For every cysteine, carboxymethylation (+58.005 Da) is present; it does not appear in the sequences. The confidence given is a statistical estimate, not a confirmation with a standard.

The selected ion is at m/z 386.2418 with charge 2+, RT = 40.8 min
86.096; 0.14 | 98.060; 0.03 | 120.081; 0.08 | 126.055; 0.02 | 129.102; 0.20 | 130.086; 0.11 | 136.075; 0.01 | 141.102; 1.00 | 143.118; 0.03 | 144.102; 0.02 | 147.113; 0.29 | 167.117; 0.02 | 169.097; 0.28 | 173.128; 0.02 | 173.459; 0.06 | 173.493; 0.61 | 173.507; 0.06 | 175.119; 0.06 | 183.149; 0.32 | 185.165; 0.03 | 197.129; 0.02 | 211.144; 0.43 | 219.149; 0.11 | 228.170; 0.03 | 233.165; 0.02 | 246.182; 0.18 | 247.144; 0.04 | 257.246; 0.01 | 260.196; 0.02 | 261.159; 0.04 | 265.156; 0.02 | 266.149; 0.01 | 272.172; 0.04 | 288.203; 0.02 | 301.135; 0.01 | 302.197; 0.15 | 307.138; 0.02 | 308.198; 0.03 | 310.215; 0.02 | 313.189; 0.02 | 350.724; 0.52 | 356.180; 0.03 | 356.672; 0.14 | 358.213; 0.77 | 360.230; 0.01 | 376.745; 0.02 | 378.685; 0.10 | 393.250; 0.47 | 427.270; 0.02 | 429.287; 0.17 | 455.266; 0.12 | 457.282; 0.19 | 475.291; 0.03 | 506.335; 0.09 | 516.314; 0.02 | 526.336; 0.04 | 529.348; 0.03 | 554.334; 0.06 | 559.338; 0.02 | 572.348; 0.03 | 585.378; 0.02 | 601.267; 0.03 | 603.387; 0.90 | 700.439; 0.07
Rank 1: APPIFVK
Reliability: secure, 99%
Calculated mass: 770.4691 Da | Bond coverage: 6 of 6 | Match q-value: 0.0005 | Neutral mass: 770.469 Da | Order not shown by the fragments: none
Assigned peaks: L/I immonium at 86.096; F immonium at 120.081; y1-H2O+ at 129.102; y1-NH3+ at 130.086; a2+ at 141.102; y1+ at 147.113; b2+ at 169.097; int(PI-CO) at 183.149; int(PI) at 211.144; int(FV-CO) at 219.149; y2-H2O+ at 228.170; int(IF-CO) at 233.165; y2+ at 246.182; int(FV) at 247.144; int(IF) at 261.159; b3+ at 266.149; y5++ at 302.197; int(PPI) at 308.198; y6++ at 350.724; int(PIF) at 358.213; int(IFV) at 360.230; y3+ at 393.250; int(PPIF) at 455.266; int(PIFV) at 457.282; y4+ at 506.335; int(PPIFV) at 554.334; y5+ at 603.387; y6+ at 700.439

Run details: The origin of the sample is Sus scrofa. Protein cleavage by trypsin. Mass spectrometer: Orbitrap Fusion.